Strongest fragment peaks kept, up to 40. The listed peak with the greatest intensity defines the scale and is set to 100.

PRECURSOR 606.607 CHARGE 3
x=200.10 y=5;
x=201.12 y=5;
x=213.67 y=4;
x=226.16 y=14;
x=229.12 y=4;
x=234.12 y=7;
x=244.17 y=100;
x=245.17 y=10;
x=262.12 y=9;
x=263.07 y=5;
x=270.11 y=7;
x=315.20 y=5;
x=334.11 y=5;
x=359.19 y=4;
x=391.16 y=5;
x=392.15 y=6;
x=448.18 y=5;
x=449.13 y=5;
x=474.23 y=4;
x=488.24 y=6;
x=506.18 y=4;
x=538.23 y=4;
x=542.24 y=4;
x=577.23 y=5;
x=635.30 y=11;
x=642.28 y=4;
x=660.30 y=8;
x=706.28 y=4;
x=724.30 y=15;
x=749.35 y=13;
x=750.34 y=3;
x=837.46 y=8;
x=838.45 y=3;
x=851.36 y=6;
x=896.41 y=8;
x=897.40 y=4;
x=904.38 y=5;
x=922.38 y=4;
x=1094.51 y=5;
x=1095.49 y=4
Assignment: GEM(+15.99)DKFPTFNFEDPK (secure)
Mods: oxidation on M3
Formula: C82H116N18O27S
Monoisotopic mass: 1816.7978 Da
Bond coverage: 10 of 14
Taxon: Rattus norvegicus
Neutral mass: 1816.799 Da
Order taken from the database: G1-M3, P7-T8, P14-K15
Labelled peaks:
244.17,y2
359.19,y3
488.24,y4
635.30,y5
749.35,y6
896.41,y7
1094.51,y9
334.11,b3
449.13,b4
577.23,b5
724.30,b6
922.38,b8
270.11,b3-CH4SO
660.30,b6-CH4SO
706.28,b6-H2O
904.38,b8-H2O
262.12,internal FN
263.07,internal M(+15.99)D
391.16,internal NFE
538.23,internal M(+15.99)DKF

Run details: Species sampled: Rattus norvegicus. Protease: trypsin. Instrument of acquisition: Q Exactive HF-X.